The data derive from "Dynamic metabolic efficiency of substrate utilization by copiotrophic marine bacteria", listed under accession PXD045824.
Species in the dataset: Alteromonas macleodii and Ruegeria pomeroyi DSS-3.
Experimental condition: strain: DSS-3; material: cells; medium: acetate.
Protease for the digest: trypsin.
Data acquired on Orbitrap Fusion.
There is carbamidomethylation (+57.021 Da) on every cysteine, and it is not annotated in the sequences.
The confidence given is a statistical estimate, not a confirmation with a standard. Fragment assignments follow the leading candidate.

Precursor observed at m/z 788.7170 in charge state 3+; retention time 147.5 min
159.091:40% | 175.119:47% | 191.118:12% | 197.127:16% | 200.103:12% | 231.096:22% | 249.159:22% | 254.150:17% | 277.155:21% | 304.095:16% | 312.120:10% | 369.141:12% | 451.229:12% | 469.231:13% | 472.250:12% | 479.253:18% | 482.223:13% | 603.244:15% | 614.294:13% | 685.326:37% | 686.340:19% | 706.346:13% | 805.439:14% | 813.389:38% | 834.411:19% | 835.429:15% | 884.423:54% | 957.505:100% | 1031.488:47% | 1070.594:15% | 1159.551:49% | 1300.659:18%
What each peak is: 884.423 -> y7, 1159.551 -> y9, 1031.488 -> y8, 175.119 -> y1, 813.389 -> y6, 685.326 -> y5, 231.096 -> a2, 254.150 -> int. PGV, 482.223 -> b5-H2O, 614.294 -> y4, 200.103 -> int. AQ, 369.141 -> b4-H2O, 451.229 -> y3, 312.120 -> b3-H2O
Best hit: EEAGLSFPGVFAQFAQAYFER
Match probability: 90%
Next best: none
Formula: C111H154N26O32 | Calculated mass: 2363.1222 Da | Explained intensity: 49% | Organism: Ruegeria pomeroyi | Precursor neutral mass: 2363.129 Da | Residues the ladder does not order: E1-A12, F19-E20